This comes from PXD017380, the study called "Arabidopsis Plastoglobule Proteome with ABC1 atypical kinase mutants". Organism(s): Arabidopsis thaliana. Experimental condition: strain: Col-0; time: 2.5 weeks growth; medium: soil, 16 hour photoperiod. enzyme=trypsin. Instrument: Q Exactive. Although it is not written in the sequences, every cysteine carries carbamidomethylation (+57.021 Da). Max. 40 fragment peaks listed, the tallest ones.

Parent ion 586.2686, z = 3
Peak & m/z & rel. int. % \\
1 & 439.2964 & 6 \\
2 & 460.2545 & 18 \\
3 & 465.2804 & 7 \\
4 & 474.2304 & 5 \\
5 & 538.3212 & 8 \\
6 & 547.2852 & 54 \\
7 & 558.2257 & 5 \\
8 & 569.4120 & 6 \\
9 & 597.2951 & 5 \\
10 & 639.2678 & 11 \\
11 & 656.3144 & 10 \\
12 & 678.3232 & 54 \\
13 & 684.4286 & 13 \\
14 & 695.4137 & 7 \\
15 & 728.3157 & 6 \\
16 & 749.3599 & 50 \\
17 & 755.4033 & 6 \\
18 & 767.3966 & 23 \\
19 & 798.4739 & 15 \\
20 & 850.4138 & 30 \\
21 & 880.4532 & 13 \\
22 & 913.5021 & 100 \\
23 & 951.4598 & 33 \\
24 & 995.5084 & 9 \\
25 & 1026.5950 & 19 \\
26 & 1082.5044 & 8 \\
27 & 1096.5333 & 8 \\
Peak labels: {"y4+": 460.2545, "y5+ +S": 547.2852, "y6+ +M": 678.3232, "y7+ +A": 749.3599, "y8+ +T": 850.4138, "y9+ +T": 951.4598, "y10+ +M": 1082.5044, "b6-H2O+": 558.2257}
Matches:
* NSTDASVMTTAMSGVER, 0.90
PTMs: none | Intensity explained: 48% | Cleavages seen: 7 of 16 | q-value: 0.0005 | Residues whose order the peaks leave open: N1-V7, G14-R17